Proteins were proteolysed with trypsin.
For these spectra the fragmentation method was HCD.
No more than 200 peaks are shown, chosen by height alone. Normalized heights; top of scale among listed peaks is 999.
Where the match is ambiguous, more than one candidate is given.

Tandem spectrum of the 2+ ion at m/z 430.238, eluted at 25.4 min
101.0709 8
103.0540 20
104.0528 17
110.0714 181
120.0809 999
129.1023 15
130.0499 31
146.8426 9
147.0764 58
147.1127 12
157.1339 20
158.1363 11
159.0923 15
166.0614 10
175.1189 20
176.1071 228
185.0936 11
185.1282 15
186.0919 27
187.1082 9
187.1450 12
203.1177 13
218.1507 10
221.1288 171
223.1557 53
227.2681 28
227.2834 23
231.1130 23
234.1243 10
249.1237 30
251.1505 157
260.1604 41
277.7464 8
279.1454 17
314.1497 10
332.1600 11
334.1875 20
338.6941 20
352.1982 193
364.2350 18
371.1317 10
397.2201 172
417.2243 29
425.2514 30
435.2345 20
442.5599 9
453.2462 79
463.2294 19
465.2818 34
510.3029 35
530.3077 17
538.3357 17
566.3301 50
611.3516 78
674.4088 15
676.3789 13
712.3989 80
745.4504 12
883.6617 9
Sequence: FTTIHIQ
Assignment confidence: 99%
Close rivals: none in contention
Elemental formula: C40H62N10O11
Matched intensity: 75%
Cleavages seen: 6 of 6
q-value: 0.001
Precursor neutral mass: 858.461 Da
Fragment assignments: imm. Q = 101.0709 | imm. H = 110.0714 | imm. F = 120.0809 | y1-NH3+ = 130.0499 | y1+ = 147.0764 | a2+ = 221.1288 | internal IH-CO = 223.1557 | b2-H2O+ = 231.1130 | b2+ = 249.1237 | internal IH = 251.1505 | y2+ = 260.1604 | b3-H2O+ = 332.1600 | internal TIH-H2O = 334.1875 | internal TIH = 352.1982 | internal IHI = 364.2350 | y3+ = 397.2201 | internal TTIH = 453.2462 | internal TIHI = 465.2818 | y4+ = 510.3029 | y5+ = 611.3516 | y6+ = 712.3989